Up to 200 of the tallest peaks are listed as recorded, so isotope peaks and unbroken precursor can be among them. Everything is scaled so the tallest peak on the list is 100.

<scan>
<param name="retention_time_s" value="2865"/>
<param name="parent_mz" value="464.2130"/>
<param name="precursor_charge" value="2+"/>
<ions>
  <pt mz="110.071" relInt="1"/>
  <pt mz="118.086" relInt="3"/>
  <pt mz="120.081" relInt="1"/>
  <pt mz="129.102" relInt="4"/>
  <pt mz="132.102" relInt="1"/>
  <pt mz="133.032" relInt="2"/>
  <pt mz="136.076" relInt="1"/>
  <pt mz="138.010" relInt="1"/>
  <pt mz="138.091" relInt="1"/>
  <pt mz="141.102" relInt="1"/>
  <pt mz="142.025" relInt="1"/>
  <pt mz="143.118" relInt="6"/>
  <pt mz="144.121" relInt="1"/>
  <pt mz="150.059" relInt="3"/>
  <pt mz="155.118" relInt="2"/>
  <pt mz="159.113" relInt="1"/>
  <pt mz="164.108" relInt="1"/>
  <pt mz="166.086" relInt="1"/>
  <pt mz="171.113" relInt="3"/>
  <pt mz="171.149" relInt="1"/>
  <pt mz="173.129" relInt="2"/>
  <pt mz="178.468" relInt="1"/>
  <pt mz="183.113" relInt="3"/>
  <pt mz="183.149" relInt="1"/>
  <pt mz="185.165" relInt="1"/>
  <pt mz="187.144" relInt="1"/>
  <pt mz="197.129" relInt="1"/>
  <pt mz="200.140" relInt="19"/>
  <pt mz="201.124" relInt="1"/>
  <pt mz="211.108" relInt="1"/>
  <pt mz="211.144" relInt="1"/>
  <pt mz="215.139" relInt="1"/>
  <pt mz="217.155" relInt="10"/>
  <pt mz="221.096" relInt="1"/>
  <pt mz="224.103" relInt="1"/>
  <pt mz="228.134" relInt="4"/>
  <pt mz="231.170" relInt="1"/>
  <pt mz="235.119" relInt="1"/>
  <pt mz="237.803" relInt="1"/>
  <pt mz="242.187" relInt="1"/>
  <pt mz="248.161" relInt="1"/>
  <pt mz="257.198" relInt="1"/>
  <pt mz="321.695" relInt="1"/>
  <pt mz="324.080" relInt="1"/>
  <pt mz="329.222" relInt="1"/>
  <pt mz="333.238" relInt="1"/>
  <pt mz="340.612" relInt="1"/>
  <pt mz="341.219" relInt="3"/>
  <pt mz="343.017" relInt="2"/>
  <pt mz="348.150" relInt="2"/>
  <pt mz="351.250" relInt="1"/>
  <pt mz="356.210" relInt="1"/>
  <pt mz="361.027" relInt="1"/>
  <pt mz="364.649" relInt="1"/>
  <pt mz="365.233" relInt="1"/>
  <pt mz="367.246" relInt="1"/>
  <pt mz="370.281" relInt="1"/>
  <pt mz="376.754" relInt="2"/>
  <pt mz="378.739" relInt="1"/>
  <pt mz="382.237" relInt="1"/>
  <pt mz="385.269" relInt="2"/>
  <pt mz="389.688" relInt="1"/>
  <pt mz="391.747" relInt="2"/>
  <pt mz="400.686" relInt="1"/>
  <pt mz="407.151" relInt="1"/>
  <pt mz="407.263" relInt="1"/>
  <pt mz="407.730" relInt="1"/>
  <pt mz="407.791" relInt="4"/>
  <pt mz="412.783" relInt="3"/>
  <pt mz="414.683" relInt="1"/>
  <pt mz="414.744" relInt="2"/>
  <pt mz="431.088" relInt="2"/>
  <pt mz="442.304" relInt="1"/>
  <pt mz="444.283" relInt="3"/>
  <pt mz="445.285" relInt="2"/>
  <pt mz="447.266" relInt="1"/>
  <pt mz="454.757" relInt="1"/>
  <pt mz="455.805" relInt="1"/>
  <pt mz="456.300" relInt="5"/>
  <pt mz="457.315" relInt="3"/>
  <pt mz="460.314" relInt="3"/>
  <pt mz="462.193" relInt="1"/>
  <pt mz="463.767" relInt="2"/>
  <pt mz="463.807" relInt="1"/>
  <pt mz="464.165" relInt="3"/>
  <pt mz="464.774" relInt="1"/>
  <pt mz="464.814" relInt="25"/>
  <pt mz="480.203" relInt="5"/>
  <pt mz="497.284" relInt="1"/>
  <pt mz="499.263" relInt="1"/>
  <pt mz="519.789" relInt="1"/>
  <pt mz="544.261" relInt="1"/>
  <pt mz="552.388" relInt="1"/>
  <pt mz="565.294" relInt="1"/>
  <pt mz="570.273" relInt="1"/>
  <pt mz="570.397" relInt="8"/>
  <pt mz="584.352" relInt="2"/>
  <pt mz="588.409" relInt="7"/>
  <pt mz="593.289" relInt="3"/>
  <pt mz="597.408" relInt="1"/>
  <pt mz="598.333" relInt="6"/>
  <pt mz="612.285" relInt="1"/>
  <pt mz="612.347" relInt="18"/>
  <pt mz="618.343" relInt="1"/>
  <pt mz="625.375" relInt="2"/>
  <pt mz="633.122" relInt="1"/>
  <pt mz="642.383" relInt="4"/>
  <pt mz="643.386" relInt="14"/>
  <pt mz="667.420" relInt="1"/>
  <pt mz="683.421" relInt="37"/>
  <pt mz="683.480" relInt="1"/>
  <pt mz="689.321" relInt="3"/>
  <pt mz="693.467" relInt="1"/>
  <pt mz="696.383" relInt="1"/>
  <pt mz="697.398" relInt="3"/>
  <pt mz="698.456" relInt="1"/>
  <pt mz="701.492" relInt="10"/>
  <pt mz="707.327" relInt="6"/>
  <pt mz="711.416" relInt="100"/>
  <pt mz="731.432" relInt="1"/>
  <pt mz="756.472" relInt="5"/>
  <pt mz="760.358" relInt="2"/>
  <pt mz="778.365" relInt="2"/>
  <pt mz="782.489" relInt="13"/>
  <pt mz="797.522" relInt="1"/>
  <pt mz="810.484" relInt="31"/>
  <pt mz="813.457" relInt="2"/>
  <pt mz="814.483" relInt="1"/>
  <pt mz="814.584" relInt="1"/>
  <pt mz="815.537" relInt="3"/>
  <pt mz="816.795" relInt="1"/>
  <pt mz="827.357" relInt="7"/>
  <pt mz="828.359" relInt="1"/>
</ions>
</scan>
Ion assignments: 150.059 [y1 +M]; 221.096 [y2 +A]; 235.119 [b2 +HP]; 480.203 [b5 +MGG]; 593.289 [b6 +L]; 707.327 [b7 +N]; 778.365 [b8 +A]; 389.688 [b8^2]; 348.150 [b3-H2O]; 462.193 [b5-H2O]; 689.321 [b7-H2O]; 760.358 [b8-H2O]; 565.294 [a6]; 110.071 [immonium H]
What it could be:
#1 HPMGGLNAM: strong
Elemental formula: C38H62N12O11S2
Calculated monoisotopic mass: 926.4102 Da
Precursor mass error: +1.3 ppm
Matched intensity: 6%
Bond coverage: 5 of 8
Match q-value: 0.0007
Taxon: Homo sapiens

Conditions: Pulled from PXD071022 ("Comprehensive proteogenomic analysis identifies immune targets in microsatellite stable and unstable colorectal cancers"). The analysed material came from Homo sapiens. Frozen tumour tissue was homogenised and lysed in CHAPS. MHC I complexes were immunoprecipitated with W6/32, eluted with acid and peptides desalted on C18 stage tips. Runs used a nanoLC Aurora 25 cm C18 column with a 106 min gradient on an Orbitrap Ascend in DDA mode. Conditions of this sample: material: primary tumor tissue (colon); clinical group: colorectal adenocarcinoma; extract: HLA class I peptides (W6/32 immunoprecipitation). These are peptides measured without any protease digest. Instrument: Orbitrap Ascend.